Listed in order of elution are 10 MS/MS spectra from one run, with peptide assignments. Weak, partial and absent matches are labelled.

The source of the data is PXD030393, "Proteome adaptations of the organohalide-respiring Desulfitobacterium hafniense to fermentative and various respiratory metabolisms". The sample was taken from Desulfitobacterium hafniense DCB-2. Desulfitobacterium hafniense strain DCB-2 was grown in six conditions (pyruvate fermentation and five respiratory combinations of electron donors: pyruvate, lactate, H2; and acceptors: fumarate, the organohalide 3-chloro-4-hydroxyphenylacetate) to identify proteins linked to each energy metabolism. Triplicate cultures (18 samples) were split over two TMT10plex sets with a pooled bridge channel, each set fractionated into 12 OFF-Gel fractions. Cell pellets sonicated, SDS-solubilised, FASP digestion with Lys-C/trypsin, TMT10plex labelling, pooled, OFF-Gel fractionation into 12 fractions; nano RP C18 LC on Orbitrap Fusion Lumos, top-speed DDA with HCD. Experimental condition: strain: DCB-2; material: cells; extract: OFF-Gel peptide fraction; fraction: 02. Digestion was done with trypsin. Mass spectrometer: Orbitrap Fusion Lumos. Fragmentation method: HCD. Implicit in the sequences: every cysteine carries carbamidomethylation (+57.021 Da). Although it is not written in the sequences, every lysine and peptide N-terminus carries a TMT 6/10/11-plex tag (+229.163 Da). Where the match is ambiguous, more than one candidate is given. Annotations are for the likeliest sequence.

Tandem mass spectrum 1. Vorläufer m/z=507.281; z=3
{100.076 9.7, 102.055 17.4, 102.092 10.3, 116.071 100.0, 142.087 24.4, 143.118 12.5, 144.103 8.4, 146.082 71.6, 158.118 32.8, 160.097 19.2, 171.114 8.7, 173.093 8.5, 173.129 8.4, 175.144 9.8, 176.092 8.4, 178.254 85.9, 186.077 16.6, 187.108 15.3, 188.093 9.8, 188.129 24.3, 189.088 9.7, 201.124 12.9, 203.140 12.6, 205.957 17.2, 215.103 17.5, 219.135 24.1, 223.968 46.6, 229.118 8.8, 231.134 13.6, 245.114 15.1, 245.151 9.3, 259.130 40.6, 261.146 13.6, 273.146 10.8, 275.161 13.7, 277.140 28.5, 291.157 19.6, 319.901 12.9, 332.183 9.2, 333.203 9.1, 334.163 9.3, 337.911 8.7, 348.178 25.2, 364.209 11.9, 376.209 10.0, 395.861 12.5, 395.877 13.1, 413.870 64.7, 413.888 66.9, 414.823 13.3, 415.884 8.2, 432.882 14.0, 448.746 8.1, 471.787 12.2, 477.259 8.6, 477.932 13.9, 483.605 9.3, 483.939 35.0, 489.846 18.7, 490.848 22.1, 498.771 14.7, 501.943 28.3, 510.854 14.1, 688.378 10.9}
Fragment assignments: no ion series assigned
Suggested sequence: unknown

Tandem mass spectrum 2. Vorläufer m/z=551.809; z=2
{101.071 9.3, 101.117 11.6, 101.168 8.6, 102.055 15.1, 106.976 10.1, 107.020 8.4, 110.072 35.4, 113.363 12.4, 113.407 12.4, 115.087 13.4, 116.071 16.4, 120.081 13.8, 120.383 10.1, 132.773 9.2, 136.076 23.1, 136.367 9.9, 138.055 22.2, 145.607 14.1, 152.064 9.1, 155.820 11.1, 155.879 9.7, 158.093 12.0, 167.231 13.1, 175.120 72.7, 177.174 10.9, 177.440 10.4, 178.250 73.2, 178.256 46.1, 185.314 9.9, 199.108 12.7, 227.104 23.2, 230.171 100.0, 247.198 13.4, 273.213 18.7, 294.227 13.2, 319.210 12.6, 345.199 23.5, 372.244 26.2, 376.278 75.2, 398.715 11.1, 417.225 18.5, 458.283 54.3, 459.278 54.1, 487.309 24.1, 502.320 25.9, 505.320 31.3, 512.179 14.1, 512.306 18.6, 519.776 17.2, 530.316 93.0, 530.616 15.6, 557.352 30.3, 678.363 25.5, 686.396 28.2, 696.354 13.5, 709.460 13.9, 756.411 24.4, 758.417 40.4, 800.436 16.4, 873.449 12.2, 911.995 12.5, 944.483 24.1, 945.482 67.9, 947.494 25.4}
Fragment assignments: 175.12 y1+ +R, 417.23 y3+ +NQ, 758.42 y6+ +LVE, 345.20 b1+ +D, 458.28 b2+ +L, 557.35 b3+ +V, 686.40 b4+ +E, 800.44 b5+ +N, 158.09 y1-NH3+, 101.07 Imm-Q, 102.06 Imm-E, 230.17 tag ion
Suggested sequence: DLVENQR [0.65]; else other [0.35]

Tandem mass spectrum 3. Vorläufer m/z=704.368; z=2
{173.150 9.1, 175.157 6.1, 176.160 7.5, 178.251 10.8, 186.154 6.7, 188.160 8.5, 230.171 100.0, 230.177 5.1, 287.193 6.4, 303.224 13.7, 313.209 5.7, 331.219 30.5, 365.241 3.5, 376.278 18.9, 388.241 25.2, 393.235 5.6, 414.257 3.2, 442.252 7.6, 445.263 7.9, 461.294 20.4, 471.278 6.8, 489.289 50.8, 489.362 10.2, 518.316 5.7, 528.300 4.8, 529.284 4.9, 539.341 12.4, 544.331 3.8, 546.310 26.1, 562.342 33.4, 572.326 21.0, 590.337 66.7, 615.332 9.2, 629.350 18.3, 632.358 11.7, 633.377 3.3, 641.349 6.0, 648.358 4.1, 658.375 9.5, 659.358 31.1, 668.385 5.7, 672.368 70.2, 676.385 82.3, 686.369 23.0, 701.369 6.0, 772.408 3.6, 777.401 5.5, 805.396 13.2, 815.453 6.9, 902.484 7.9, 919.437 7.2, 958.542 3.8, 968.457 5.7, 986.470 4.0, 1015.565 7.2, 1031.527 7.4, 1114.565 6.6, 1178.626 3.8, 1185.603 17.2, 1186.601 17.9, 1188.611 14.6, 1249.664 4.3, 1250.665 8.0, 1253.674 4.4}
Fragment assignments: 376.28 y1+ +K, 539.34 y2+ +Y, 668.39 y3+ +E, 815.45 y4+ +F, 902.48 y5+ +S, 1031.53 y6+ +E, 442.25 b2-CH4SO+, 529.28 b3-CH4SO+, 805.40 b5-CH4SO+, 968.46 b6-CH4SO+, 672.37 precursor-CH4SO++, 230.17 tag ion
Suggested sequence: M[Oxidation]ESFEYK [0.90]

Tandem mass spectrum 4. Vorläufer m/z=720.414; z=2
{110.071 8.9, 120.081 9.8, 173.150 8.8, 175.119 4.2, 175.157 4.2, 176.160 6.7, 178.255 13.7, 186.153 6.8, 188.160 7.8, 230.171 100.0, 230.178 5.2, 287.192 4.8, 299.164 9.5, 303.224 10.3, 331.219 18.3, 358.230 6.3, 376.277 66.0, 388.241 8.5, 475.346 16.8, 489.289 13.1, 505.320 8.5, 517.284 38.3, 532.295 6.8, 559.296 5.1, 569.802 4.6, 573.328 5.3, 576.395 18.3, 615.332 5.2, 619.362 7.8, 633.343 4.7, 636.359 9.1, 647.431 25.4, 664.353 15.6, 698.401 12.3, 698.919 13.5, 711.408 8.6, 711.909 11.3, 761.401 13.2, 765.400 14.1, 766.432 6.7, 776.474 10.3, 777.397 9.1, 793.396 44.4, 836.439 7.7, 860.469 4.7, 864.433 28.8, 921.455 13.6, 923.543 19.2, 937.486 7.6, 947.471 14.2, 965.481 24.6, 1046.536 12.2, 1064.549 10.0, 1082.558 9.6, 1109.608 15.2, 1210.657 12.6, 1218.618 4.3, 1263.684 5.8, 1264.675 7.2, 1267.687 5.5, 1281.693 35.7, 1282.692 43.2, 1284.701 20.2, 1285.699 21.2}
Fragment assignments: 376.28 y1+ +K, 475.35 y2+ +V, 576.40 y3+ +T, 647.43 y4+ +A, 776.47 y5+ +E, 532.30 y8++ +TAD, 664.35 b4+, 793.40 b5+ +E, 864.43 b6+ +A, 965.48 b7+ +T, 1064.55 b8+ +V, 947.47 b7-H2O+, 1046.54 b8-H2O+, 636.36 a4+, 765.40 a5+, 836.44 a6+, 937.49 a7+, 711.41 precursor-H2O++, 120.08 Imm-F, 230.17 tag ion, 711.91 precursor-H2O++ isotope
Suggested sequence: FTADEATVK [0.55]; else FTADEAVTK [0.05]; else other [0.40]

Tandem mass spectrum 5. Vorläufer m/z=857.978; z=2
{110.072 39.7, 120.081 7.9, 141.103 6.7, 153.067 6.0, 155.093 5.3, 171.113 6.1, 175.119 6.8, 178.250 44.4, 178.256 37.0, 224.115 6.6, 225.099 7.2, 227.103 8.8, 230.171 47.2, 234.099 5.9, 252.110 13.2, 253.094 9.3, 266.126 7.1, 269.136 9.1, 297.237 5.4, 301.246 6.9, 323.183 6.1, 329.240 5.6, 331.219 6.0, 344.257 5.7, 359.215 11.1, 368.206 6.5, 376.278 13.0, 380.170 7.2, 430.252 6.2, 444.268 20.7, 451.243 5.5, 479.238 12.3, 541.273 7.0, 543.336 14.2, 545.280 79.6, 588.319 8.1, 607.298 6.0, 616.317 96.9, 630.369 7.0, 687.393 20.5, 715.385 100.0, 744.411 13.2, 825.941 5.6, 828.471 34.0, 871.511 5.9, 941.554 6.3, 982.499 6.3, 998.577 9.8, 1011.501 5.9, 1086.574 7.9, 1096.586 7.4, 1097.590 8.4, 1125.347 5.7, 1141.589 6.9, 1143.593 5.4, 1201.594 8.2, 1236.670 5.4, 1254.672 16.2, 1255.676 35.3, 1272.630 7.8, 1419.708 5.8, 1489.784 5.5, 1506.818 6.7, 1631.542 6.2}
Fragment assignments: no ion series assigned
Suggested sequence: none found

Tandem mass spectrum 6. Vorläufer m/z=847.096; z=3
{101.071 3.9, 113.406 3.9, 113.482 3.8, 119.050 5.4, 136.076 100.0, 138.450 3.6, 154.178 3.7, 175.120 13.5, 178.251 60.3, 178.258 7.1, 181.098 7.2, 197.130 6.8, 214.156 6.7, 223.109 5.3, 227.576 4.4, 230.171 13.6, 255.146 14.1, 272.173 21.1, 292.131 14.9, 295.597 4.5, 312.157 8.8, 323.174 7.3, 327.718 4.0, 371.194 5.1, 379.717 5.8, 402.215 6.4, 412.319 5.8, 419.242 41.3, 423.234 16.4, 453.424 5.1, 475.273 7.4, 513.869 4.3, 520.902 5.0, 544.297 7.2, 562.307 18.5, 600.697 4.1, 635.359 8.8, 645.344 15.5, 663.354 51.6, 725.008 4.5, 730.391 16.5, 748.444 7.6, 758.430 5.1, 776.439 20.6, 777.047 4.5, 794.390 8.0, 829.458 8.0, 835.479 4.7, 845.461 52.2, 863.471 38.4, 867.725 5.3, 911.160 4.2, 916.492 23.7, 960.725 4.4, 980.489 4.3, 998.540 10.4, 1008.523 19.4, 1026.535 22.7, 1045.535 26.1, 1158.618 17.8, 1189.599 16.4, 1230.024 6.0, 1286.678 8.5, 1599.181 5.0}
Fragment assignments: 175.12 y1+ +R, 272.17 y2+ +P, 419.24 y3+ +F, 794.39 y6+ +LM[Oxidation]D, 980.49 y8+ +SV, 475.27 b3+ +SGT, 562.31 b4+ +S, 663.35 b5+ +T, 776.44 b6+ +I, 863.47 b7+ +S, 1026.54 b8+ +Y, 1189.60 b9+ +Y, 255.15 y2-NH3+, 402.22 y3-NH3+, 730.39 y6-CH4SO+, 829.46 y7-CH4SO+, 916.49 y8-CH4SO+, 1045.54 y9-CH4SO+, 1158.62 y10-CH4SO+, 1286.68 y11-CH4SO+, 544.30 b4-H2O+, 645.34 b5-H2O+, 758.43 b6-H2O+, 845.46 b7-H2O+, 1008.52 b8-H2O+, 635.36 a5+, 748.44 a6+, 835.48 a7+, 998.54 a8+, 292.13 int. YQ, 371.19 int. QLE, 101.07 Imm-Q, 136.08 Imm-Y, 230.17 tag ion
Suggested sequence: SGTSTISYYQLESVLM[Oxidation]DFPR [0.99]

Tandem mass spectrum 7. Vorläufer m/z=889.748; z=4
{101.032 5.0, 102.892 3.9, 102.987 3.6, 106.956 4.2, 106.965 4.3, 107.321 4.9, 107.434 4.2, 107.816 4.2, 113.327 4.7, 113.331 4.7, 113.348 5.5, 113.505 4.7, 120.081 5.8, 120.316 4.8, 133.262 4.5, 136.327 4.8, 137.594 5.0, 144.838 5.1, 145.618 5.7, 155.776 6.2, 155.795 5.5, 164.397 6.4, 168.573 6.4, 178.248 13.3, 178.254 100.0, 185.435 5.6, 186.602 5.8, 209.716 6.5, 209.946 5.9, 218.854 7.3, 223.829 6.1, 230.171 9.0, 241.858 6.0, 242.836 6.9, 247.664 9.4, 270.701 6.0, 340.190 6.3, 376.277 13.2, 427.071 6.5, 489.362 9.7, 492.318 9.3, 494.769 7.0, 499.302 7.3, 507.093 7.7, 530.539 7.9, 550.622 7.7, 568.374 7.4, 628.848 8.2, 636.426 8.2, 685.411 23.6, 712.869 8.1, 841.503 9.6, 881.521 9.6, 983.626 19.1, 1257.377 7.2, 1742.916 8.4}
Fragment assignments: 376.28 y1+ +K, 489.36 y2+ +L, 636.43 y3+ +F, 983.63 y6+ +PLH, 492.32 y6++, 685.41 b4+, 841.50 b6+ +VG, 120.08 Imm-F, 230.17 tag ion
Suggested sequence: VLENVGM[Oxidation]TSIEPIEFEGQQIIPLHFLK [0.60]; else other [0.40]

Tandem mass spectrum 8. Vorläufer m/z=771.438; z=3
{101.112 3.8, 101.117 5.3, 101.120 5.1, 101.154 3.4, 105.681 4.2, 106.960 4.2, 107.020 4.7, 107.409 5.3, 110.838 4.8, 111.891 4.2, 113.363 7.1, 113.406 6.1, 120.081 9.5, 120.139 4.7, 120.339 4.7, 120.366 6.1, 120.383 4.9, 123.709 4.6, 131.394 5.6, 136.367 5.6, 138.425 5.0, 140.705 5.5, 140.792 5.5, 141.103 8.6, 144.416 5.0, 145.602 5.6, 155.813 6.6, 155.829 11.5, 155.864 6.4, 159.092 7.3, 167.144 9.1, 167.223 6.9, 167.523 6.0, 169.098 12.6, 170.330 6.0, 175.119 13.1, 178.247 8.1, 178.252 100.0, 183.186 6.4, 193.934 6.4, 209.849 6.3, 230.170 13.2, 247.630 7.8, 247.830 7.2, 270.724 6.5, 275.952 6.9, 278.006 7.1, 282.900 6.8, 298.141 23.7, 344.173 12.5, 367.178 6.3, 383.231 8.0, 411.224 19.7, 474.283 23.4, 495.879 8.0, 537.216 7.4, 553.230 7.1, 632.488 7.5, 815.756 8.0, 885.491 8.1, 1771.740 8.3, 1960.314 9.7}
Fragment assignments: no ion series assigned
Suggested sequence: none found

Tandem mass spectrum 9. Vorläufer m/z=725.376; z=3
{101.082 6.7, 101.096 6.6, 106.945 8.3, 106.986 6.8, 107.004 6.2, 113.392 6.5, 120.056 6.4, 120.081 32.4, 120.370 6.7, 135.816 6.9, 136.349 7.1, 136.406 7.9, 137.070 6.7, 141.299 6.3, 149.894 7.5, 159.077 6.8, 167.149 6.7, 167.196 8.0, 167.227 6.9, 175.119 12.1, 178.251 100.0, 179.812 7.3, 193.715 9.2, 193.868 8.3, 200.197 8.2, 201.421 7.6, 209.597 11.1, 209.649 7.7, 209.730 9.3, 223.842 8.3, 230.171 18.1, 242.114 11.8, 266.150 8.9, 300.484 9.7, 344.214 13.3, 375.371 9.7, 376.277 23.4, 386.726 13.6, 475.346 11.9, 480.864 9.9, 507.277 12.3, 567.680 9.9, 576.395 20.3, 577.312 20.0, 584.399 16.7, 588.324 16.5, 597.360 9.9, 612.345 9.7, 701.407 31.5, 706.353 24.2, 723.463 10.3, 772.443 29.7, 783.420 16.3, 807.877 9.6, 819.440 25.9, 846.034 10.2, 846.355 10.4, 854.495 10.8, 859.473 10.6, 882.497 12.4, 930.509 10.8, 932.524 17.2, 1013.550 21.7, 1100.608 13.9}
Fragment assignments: 175.12 y1+ +R, 588.32 b3+ +EQT, 701.41 b4+ +L, 772.44 b5+ +A, 859.47 b6+ +S, 930.51 b7+ +A, 577.31 y5-CH4SO+, 706.35 y6-CH4SO+, 819.44 y7-CH4SO+, 932.52 y8-CH4SO+, 1013.55 b8-H2O+, 120.08 Imm-F, 230.17 tag ion
Suggested sequence: EQTLASATM[Oxidation]LLEAFTM[Oxidation]R [0.70]; else other [0.30]

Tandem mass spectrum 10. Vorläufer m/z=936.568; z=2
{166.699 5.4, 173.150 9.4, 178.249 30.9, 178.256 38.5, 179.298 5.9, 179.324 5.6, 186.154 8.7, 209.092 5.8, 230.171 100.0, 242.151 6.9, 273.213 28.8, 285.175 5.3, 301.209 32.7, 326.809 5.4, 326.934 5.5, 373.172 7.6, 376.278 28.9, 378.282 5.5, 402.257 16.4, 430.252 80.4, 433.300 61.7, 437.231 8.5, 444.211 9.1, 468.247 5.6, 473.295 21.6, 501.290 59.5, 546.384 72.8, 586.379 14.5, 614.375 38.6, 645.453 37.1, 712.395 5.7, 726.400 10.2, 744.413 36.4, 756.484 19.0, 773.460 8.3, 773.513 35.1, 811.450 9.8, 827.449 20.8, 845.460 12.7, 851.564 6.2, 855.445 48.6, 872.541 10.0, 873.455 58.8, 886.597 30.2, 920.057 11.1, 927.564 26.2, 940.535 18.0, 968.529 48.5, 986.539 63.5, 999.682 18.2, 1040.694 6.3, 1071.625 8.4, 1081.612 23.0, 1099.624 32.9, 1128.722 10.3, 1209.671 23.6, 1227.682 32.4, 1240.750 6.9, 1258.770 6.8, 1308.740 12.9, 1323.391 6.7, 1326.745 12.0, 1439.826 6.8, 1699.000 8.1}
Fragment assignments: no ion series assigned
Suggested sequence: none found